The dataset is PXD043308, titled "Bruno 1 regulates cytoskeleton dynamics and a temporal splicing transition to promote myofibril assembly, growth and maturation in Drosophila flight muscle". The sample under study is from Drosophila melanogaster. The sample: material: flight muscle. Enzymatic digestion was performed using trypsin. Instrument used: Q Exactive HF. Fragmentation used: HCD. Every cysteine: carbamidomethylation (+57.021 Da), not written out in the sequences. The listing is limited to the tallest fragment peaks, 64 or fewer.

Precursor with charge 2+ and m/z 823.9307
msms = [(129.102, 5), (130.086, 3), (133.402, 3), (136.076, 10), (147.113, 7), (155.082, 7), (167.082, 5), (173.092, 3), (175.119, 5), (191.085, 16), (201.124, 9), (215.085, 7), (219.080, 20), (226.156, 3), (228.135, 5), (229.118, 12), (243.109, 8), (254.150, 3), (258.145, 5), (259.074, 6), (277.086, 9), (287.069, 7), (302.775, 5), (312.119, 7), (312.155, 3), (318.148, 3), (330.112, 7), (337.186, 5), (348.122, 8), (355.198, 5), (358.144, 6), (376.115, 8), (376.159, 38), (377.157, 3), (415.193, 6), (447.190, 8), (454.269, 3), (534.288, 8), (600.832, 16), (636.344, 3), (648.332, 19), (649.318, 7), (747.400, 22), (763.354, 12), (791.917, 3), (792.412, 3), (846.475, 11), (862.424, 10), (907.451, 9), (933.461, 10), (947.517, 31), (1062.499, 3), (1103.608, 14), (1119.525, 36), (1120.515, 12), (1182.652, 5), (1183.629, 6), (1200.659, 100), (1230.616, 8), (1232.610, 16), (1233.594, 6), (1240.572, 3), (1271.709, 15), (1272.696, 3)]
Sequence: VEM[Oxidation]APGVTVVNSTAQK
Confidence: fairly high
Calculated mass: 1645.8345 Da
Matched intensity: 64%
Bond coverage: 10 of 15
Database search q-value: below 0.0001
Protein match: Large ribosomal subunit protein uL6 (RpL9, P50882)
Residues: 124-139
Labelled peaks: 129.10 y_1-18; 130.09 y_1-17; 147.11 y_1; 155.08 internal PG; 191.09 internal M[Oxidation]A-28; 201.12 a_2; 219.08 internal M[Oxidation]A; 229.12 b_2; 254.15 internal PGV; 258.15 y_2-17; 259.07 internal EM[Oxidation]-18; 277.09 internal EM[Oxidation]; 312.16 b_3-64; 330.11 internal EM[Oxidation]A-18; 348.12 internal EM[Oxidation]A; 355.20 internal PGVT; 358.14 b_3-18; 376.16 b_3; 447.19 b_4; 454.27 internal PGVTV; 534.29 y_5; 600.83 y_12^2; 648.33 y_6; 747.40 y_7; 846.48 y_8; 947.52 y_9; 1103.61 y_11; 1182.65 y_12-18; 1183.63 y_12-17; 1200.66 y_12; 1271.71 y_13
Another precursor seems to contribute: ATNQLGEAVNTCNVR (2+), giving 173.09 b_2; 175.12 y_1; 415.19 b_4; 763.35 y_6; 862.42 y_7; 933.46 y_8; 1062.50 y_9; 1119.53 y_10; 1232.61 y_11